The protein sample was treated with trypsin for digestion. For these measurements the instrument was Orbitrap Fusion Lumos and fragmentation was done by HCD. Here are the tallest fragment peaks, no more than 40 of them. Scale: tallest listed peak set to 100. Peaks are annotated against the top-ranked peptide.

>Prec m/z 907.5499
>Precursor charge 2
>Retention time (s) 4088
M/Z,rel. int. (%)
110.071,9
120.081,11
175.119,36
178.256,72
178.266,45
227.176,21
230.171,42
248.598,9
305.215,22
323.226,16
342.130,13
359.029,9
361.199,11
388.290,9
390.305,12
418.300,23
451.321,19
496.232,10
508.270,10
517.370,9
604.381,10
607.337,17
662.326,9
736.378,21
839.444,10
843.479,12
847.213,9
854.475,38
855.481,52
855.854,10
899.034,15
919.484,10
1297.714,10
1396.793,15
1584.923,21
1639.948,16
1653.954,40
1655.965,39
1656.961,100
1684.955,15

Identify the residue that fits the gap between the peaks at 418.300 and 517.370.
Gap: 99.070 | Match: valine (V) | Residue mass: 99.068

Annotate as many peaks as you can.
175.12 y1; 361.20 y2; 508.27 y3; 607.34 y4; 736.38 y5; 1297.71 y7; 1396.79 y8; 418.30 b1; 517.37 b2; 604.38 b5++; 390.31 a1; 899.03 precursor-NH3++; 120.08 imm(F); 305.22 intact tag

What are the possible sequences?
(tmtpro)-LVK(tmtpro)EEVFWR - 99%

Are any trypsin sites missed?
1 skipped, after K3.

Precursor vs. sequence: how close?
Calculated m/z: 907.5446; error: +5.8 ppm.